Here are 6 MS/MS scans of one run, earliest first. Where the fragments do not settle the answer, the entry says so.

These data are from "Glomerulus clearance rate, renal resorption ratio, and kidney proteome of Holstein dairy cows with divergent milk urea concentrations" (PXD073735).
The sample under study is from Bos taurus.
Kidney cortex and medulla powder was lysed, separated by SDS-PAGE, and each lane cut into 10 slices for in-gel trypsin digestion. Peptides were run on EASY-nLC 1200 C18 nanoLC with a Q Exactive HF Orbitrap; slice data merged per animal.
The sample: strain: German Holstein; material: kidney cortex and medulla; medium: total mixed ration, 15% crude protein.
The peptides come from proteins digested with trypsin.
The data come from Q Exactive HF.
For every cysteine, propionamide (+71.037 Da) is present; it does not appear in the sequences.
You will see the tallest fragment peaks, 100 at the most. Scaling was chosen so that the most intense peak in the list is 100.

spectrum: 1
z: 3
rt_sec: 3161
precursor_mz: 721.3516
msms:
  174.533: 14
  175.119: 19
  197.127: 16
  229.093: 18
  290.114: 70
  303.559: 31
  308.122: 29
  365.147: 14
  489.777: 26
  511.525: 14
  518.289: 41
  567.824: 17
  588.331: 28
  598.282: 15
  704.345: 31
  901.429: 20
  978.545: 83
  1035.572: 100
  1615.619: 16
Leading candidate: none found

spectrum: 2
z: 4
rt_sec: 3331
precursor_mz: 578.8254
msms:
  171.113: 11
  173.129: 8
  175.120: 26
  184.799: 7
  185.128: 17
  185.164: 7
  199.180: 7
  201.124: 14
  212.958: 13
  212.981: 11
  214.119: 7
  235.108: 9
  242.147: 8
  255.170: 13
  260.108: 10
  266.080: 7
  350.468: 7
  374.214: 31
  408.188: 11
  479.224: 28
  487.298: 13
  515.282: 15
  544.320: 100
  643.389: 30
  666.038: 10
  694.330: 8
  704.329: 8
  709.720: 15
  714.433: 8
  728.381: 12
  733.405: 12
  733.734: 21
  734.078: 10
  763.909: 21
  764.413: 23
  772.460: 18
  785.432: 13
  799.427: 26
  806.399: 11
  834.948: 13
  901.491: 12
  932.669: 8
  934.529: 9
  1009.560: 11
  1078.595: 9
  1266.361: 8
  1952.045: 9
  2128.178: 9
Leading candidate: IAMGAFDKTRPPVAAAAVGLAQR with an M+1 precursor
Assignment confidence: near certain, 99%
Assigned peaks: y5 544.320; y3 374.214; y6 643.389; y1 175.120; b16++ 799.427; b15++ iso1 764.413; y22+++ iso1 733.734; b15++ 763.909; b2 185.128; y21+++ 709.720; y4 487.298; b17++ 834.948; y22+++ 733.405; int(VA) 171.113; y20+++ 666.038; int(AMG) 260.108; y18++ 934.529; y7 714.433; int(VAA) 242.147; int(AAA) 214.119

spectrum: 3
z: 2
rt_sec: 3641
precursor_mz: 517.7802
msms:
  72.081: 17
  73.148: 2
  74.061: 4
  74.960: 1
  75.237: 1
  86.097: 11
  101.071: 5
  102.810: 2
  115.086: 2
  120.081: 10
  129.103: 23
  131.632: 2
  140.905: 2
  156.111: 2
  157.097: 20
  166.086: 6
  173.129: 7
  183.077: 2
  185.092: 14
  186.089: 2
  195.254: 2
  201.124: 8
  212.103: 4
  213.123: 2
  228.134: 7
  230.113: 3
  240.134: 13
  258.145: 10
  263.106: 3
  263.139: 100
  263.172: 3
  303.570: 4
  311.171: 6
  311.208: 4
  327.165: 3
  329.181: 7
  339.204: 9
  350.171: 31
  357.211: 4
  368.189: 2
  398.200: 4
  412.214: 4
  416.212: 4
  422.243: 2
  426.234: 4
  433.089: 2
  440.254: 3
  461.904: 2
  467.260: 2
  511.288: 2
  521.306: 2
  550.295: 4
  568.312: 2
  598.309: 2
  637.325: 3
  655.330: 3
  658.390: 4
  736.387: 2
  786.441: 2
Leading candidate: GVTVQTVSPF
Assignment confidence: near certain, 99%
Assigned peaks: y2 263.139; y3 350.171; a2 129.103; b2 157.097; V immonium 72.081; int(SP) 185.092; b3-H2O 240.134; b3 258.145; F immonium 120.081; b4-H2O 339.204; int(VT) 201.124; int(TVQ) 329.181; int(VT-CO) 173.129; int(VQ) 228.134; y1 166.086; int(TVQ-H2O) 311.171; Q immonium 101.071; T immonium 74.061; int(QT-H2O) 212.103; int(QTVS) 416.212; b4 357.211; int(QT) 230.113; b6-H2O 568.312; b5-H2O 467.260

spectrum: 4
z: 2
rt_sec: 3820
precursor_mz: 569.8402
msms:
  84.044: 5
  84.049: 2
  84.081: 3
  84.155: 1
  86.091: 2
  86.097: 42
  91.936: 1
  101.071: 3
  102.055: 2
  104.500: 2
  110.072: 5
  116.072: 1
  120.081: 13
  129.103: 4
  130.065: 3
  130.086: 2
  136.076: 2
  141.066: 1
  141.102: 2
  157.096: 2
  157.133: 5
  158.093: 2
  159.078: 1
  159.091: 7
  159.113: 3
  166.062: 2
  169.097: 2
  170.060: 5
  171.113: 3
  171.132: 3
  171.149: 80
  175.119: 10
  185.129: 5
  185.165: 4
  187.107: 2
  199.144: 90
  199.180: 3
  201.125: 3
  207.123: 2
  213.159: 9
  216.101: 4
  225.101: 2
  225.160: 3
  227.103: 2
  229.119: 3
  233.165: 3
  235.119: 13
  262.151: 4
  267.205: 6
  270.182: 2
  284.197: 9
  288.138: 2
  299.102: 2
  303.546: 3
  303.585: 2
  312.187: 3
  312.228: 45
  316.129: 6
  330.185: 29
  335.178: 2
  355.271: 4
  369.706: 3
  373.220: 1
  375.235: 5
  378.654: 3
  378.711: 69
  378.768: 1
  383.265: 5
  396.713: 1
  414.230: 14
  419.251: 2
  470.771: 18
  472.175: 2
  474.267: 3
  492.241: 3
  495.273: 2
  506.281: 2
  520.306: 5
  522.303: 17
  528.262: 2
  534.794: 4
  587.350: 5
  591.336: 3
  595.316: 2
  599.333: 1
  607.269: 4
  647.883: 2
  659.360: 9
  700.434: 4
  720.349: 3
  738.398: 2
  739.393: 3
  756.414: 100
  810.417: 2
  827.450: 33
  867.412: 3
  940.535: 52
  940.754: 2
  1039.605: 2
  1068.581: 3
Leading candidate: VVLAPHFLSR
Assignment confidence: near certain, 99%
Assigned peaks: y6 756.414; b2 199.144; a2 171.149; y6++ 378.711; y8 940.535; b3 312.228; L/I immonium 86.097; y7 827.450; y5++ 330.185; y8++ 470.771; y4 522.303; y7++ 414.230; int(PH) 235.119; F immonium 120.081; y1 175.119; int(VL) 213.159; int(VLA) 284.197; y5 659.360; y9++ 520.306; int(LA-CO) 157.133; H immonium 110.072; int(LA) 185.129; b4 383.265; y3 375.235; int(VL-CO) 185.165; a4 355.271; y2 262.151; y6-NH3 739.393; int(LS) 201.125; y6-H2O++ 369.706; y6-H2O 738.398; int(PHFL) 495.273; y9 1039.605; int(AP-CO) 141.102; int(AP) 169.097; y1-NH3 158.093; int(PH-CO) 207.123

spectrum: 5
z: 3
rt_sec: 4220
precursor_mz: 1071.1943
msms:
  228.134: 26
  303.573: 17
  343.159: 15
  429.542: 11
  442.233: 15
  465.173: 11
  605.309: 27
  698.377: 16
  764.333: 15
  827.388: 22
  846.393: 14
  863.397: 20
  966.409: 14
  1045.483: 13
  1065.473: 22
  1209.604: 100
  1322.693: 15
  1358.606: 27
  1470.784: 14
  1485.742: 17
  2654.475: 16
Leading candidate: NLDVVFMAHPSQENAAYLPDVAEHDVTVK with an M+2 precursor
Assignment confidence: very likely, 85%
Also possible: other (long shot, 15%)
Assigned peaks: y11 1209.604; y11++ 605.309; b2 228.134; b15++ 827.388; y13 1485.742; y6 698.377; b4 442.233; y12 1322.693; b3 343.159

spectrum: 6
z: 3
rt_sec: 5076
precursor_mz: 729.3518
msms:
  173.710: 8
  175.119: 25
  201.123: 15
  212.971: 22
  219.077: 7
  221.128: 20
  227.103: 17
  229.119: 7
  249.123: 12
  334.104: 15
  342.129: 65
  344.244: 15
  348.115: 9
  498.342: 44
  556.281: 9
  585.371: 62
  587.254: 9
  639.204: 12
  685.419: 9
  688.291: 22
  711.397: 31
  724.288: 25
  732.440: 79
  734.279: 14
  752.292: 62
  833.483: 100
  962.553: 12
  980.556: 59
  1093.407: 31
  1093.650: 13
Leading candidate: M(+15.99)GESW(+31.99)IPEDLFTFSPLLR
Assignment confidence: very likely, 85%
Also possible: other (long shot, 15%)
Assigned peaks: y7 833.483; y6 732.440; int(PED) 342.129; y5 585.371; b6 752.292; y8 980.556; y4 498.342; b9 1093.407; y1 175.119; b6-CH4SO 688.291; int(FT-CO) 221.128; int(PE) 227.103; int(DL-CO) 201.123; b3 334.104; b6-H2O 734.279; y9 1093.650; y8-H2O 962.553; b5 639.204; int(FT) 249.123; int(DL) 229.119